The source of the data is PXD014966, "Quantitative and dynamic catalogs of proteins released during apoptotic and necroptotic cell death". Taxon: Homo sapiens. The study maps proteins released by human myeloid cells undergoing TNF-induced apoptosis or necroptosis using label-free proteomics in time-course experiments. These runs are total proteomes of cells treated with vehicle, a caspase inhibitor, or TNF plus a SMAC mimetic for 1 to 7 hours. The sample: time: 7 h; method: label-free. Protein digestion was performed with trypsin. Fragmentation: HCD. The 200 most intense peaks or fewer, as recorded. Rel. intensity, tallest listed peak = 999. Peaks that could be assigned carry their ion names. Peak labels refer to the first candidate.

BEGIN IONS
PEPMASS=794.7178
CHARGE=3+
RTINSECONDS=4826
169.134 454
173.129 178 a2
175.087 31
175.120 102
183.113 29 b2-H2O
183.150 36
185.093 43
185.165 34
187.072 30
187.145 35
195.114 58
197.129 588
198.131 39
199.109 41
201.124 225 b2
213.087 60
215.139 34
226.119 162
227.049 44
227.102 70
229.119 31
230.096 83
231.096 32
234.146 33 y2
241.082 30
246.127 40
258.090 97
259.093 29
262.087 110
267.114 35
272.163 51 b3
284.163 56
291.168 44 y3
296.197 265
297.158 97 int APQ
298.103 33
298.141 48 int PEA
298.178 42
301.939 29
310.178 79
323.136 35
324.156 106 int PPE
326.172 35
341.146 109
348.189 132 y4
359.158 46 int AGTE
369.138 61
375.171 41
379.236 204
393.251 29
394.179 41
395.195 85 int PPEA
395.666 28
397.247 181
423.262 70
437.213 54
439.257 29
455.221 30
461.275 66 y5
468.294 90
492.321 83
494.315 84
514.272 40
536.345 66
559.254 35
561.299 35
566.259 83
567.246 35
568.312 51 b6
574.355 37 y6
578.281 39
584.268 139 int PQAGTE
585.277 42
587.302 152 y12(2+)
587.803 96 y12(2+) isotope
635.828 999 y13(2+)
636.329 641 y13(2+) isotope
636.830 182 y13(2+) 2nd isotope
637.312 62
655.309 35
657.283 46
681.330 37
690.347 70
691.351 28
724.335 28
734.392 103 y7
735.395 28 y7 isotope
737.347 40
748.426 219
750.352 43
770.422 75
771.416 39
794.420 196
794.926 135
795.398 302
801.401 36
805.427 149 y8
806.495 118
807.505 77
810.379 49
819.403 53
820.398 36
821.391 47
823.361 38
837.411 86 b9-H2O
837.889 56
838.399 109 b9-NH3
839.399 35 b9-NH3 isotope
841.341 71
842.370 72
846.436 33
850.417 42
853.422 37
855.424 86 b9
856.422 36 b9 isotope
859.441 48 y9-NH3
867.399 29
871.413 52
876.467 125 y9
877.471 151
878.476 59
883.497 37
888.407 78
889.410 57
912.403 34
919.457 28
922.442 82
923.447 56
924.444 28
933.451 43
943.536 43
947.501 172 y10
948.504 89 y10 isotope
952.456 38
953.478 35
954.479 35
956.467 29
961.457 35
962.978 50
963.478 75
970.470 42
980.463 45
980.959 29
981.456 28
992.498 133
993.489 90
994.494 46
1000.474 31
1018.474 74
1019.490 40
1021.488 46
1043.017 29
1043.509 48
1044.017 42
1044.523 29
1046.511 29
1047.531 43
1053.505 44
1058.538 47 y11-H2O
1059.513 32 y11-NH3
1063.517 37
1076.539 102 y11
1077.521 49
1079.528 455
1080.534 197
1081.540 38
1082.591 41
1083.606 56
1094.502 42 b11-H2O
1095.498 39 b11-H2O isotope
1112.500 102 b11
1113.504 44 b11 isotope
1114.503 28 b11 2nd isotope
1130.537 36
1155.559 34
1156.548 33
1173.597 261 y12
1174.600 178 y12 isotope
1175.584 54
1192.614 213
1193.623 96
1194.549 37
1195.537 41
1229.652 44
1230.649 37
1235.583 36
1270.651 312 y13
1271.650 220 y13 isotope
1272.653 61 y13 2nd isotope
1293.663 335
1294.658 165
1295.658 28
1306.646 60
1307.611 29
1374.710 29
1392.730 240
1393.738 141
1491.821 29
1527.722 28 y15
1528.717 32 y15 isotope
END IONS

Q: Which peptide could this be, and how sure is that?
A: {"SLAPQAGTEPC[Carbamidomethyl]PPEAAAC[Carbamidomethyl]LLGGSK": "almost certain"}

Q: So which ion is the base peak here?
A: The peak at m/z 635.828 comes from y13(2+), that is, the last 13 residues (PPEAAACLLGGSK), charge 2+.

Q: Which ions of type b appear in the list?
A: b2, b3, b6, b9 and b11.

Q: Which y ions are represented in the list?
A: y2, y3, y4, y5, y6, y7, y8, y9, y10, y11, y12, y13 and y15.

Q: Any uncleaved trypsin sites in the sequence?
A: Zero.